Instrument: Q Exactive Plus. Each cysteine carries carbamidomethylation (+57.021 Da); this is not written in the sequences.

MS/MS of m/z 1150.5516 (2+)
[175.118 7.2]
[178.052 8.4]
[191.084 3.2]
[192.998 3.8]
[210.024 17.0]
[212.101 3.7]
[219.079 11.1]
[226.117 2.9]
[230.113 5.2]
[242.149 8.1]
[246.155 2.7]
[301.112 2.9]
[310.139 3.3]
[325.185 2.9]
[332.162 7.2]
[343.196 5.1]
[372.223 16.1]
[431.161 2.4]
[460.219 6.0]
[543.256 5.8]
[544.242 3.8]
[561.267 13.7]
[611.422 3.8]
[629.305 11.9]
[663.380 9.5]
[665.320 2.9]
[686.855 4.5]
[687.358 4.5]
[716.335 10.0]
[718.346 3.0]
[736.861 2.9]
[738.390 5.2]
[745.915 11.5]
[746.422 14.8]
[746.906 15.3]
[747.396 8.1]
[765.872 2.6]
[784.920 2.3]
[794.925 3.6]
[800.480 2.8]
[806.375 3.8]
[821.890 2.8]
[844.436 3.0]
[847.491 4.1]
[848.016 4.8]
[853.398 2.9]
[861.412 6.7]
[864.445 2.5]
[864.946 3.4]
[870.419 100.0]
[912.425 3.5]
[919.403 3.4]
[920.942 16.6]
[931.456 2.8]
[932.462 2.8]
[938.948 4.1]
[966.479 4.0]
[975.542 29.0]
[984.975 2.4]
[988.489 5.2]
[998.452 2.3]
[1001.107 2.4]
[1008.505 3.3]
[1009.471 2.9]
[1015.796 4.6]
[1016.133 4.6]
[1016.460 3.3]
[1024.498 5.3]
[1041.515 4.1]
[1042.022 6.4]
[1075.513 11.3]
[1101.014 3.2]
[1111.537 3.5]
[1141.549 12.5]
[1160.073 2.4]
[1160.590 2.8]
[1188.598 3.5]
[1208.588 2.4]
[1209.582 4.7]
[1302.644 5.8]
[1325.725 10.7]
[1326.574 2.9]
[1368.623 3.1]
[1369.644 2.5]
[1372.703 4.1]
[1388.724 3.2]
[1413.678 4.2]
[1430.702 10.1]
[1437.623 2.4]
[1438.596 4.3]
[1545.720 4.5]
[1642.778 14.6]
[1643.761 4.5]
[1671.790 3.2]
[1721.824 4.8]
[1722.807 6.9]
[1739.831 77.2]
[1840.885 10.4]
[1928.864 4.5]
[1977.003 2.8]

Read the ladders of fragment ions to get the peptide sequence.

The precursor, m/z 1150.5516 with charge state 2+, has neutral mass 2299.089 Da.

The y-ion series, read from the C-terminus, with a start of 19.018 (water plus a proton):
y? 372.223: +353.205 = a gap, not read here
y? 629.305: +257.082 = a mass that would fit C(+57.02) + P, or E + Q
y? 716.335: +87.030 = S
y? 844.436: +128.101 = K
y? 931.456: +87.020 = S
y? 988.489: +57.033 = G
y? 1075.513: +87.024 = S
y? 1188.598: +113.085 = L/I
y? 1302.644: +114.046 = N
y? 1430.702: +128.058 = Q
y? 1545.720: +115.018 = D
y? 1642.778: +97.058 = P
y? 1739.831: +97.053 = P
y? 1840.885: +101.054 = T
Last y ion to whole peptide (MH+): 459.21 = a gap, not read here

b ions, from the N-terminus, starting at a proton (1.007):
b2 219.079: +218.072 = a mass that would fit A + M(+15.99), or M + S
b3 332.162: +113.083 = L/I
b4 460.219: +128.057 = Q
b5 561.267: +101.048 = T
b? 998.452: +437.185 = a gap, not read here
b? 1369.644: +371.192 = a gap, not read here
b? 1671.790: +302.146 = a gap, not read here
b? 1928.864: +257.074 = a mass that would fit C(+57.02) + P
End of the b ladder to MH+ - H2O: 353.22 = a gap, not read here

From these steps alone: (218.072 Da)LQTPPDQNLSGSKS(257.074 Da)(353.205 Da). Mass does not tell L from I, so L stands for either.

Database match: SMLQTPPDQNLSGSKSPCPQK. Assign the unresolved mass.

Gap 218.072 -> SM (218.073)
Gap 257.074 -> PC[+57.0215] (257.083)
Gap 353.205 -> PQK (353.206)
Whole peptide: calculated 2299.094 Da, measured 2299.089.

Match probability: 99%
Peaks accounted for: {"y3 +PQK": 372.223, "y5 +PC": 629.305, "y6 +S": 716.335, "y7 +K": 844.436, "y8 +S": 931.456, "y9 +G": 988.489, "y10 +S": 1075.513, "y11 +L": 1188.598, "y12 +N": 1302.644, "y13 +Q": 1430.702, "y14 +D": 1545.720, "y15 +P": 1642.778, "y15^2+": 821.890, "y16 +P": 1739.831, "y17 +T": 1840.885, "y17^2+": 920.942, "y18^2+ +Q": 984.975, "y19^2+ +L": 1041.515, "b2 +SM": 219.079, "b3 +L": 332.162, "b4 +Q": 460.219, "b5 +T": 561.267, "b9": 998.452, "b13": 1369.644, "b16 +SKS": 1671.790, "b18 +PC": 1928.864, "y13-NH3": 1413.678, "y16-H2O": 1721.824, "y16-NH3": 1722.807, "y16-H2O^2+": 861.412, "y17-NH3^2+": 912.425, "b5-H2O": 543.256, "b5-NH3": 544.242, "a2": 191.084, "p-H2O^2+": 1141.549, "int. QT-H2O": 212.101, "int. PQ": 226.117, "int. QT": 230.113, "int. LQ": 242.149, "int. PPD": 310.139, "int. LQT-H2O": 325.185, "int. LQT": 343.196, "int. PPDQNL": 665.320, "y8 isotope": 932.462, "y19^2+ isotope": 1042.022, "y15 isotope": 1643.761}